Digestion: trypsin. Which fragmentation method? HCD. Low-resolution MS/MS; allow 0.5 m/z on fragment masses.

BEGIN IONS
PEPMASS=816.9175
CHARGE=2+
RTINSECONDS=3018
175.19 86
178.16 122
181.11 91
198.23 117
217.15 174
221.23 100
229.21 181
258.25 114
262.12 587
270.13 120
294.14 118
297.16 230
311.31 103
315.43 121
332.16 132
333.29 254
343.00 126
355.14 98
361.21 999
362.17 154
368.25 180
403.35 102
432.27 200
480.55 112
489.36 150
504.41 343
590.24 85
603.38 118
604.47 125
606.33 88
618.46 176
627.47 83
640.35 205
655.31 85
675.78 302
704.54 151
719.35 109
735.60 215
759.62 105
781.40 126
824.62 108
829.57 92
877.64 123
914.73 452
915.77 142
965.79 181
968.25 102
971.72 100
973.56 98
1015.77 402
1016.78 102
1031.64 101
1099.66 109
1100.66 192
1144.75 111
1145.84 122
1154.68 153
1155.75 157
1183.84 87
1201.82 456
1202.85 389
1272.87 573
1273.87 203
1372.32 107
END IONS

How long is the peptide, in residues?
16 residues long.

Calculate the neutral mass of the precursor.
Neutral mass = 2 × (m/z − 1.00728) = 1631.820 Da.

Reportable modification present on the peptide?
Yes. Present: oxidation on M1.

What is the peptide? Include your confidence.
M[Oxidation]NVAGETPLTVTAGQK
Estimated confidence: 99%

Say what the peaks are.
361.21 (b3) | 262.12 (b2) | 1272.87 (y13) | 1201.82 (y12) | 914.73 (y9) | 1015.77 (y10) | 1202.85 (y12 iso1) | 504.41 (y5) | 333.29 (a3) | 1273.87 (y13 iso1) | 432.27 (b4) | 618.46 (b6) | 362.17 (b3 iso1) | 704.54 (y7) | 489.36 (b5) | 915.77 (y9 iso1) | 332.16 (y3) | 603.38 (y6) | 258.25 (y2-NH3) | 1144.75 (y11) | 719.35 (b7) | 1016.78 (y10 iso1) | 403.35 (y4) | 1183.84 (y12-H2O)

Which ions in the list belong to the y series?
y3, y4, y5, y6, y7, y9, y10, y11, y12 and y13.

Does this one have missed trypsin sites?
Zero missed sites.

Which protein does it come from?
Copper amine oxidase-like N-terminal domain-containing protein (DR_1699, Q9RTQ7), residues 188 to 203.